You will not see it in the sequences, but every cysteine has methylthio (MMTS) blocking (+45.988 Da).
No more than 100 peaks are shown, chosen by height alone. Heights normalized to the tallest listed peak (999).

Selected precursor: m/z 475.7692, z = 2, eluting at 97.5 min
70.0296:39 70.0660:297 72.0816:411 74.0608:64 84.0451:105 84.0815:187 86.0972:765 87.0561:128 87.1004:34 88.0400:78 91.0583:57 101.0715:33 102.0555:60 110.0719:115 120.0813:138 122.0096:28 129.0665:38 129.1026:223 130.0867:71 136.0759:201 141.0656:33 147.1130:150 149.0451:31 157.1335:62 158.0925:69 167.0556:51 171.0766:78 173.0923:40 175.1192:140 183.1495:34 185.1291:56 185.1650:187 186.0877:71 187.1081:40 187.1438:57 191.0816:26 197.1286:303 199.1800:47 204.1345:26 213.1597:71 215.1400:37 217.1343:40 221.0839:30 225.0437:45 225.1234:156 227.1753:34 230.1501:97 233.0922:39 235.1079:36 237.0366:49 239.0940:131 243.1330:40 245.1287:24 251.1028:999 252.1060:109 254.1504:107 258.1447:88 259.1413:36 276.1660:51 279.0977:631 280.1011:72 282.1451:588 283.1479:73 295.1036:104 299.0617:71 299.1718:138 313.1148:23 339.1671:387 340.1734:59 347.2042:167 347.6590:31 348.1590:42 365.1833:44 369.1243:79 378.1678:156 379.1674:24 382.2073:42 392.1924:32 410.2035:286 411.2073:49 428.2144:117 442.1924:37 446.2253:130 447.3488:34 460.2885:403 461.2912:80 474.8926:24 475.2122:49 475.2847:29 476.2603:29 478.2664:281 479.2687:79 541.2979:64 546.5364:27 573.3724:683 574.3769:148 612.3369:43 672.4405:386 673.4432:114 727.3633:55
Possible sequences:
1) DYVILATR | 0.99
Formula: C43H71N11O13
Precursor error: +0.6 ppm
Backbone bonds with an ion: 6 of 7
Protein: Protein odr-4 homolog (ODR4, Q5SWX8)
Neutral mass: 949.524 Da
Peak assignments: y1 = 175.12; y2 = 276.17; y3 = 347.20; y4 = 460.29; y5 = 573.37; y6 = 672.44; b2 = 279.10; b3 = 378.17; y1-17 = 158.09; y2-17 = 259.14; a1 = 88.04; a2 = 251.10; int(LA-28) = 157.13; int(AT) = 173.09; int(LA) = 185.13; int(VI-28) = 185.17; int(IL-28) = 199.18; int(VI) = 213.16; int(IL) = 227.18; imm V = 72.08; imm T = 74.06; imm L/I = 86.10; imm Y = 136.08; imm L/I 13C = 87.10; a2 13C = 252.11; b2 13C = 280.10; b3 13C = 379.17; y4 13C = 461.29; y5 13C = 574.38; y6 13C = 673.44

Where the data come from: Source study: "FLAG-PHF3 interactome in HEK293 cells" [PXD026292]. The sample was sourced from Homo sapiens. Sample details: strain: HEK293T; material: cells (anti-FLAG immunoprecipitate); time: 48 h after transfection. Digestion protease: trypsin. Setup: Q Exactive, HCD.